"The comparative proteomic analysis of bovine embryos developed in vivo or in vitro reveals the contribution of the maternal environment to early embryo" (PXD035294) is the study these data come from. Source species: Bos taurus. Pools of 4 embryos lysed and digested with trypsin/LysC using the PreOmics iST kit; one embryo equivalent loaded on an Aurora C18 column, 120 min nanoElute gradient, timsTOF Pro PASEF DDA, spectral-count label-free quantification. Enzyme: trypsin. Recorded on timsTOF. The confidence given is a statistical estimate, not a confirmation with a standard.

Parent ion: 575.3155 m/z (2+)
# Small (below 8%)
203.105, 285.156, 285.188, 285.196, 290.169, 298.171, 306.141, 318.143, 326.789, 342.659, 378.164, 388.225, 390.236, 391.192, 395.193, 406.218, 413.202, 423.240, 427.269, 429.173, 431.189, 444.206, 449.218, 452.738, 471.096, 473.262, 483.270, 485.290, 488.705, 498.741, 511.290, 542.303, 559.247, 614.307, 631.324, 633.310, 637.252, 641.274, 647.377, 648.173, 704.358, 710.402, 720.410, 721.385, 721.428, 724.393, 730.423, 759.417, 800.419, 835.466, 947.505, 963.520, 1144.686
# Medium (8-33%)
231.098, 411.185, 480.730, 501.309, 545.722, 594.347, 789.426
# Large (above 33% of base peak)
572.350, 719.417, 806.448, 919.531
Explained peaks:
y3: 388.225
y4: 501.309
y5: 572.350
y6: 719.417
y7: 806.448
y8: 919.531
b2: 231.098
y7-NH3: 789.426
b4-H2O: 413.202
a2: 203.105
SFA internal: 306.141
Candidates, best first:
  TELSFALVNR - 99%
Molecular formula: C51H84N14O16 | Theoretical neutral mass: 1148.6190 Da | Precursor error: -2.2 ppm | Intensity explained: 59% | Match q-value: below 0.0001 | Source protein: Bis(5'-adenosyl)-triphosphatase (FHIT, Q1KZG4) | Protein's organism: Bos taurus